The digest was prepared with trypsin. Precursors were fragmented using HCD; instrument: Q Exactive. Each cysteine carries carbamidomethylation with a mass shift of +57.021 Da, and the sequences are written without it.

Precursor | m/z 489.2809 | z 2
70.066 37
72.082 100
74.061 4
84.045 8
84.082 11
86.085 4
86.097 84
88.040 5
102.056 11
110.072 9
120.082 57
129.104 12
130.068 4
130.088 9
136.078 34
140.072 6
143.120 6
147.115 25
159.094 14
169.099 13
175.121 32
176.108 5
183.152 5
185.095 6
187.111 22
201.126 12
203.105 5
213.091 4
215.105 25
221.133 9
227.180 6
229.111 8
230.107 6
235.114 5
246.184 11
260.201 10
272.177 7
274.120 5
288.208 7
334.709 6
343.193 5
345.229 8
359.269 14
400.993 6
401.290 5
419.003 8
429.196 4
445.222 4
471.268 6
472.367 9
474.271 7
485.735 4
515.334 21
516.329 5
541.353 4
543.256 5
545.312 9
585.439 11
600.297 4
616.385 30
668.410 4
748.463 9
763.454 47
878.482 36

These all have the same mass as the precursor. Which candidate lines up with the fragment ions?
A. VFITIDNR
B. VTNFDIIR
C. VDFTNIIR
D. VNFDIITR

Result: C, VDFTNIIR.

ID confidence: secure, 99%
Peak annotations: 72.082 imm. V | 86.097 imm. L/I | 120.082 imm. F | 763.454 y6 | 878.482 y7 | 175.121 y1 | 616.385 y5 | 215.105 b2 | 187.111 a2 | 515.334 y4 | 288.208 y2 | 88.040 imm. D | 401.290 y3 | 74.061 imm. T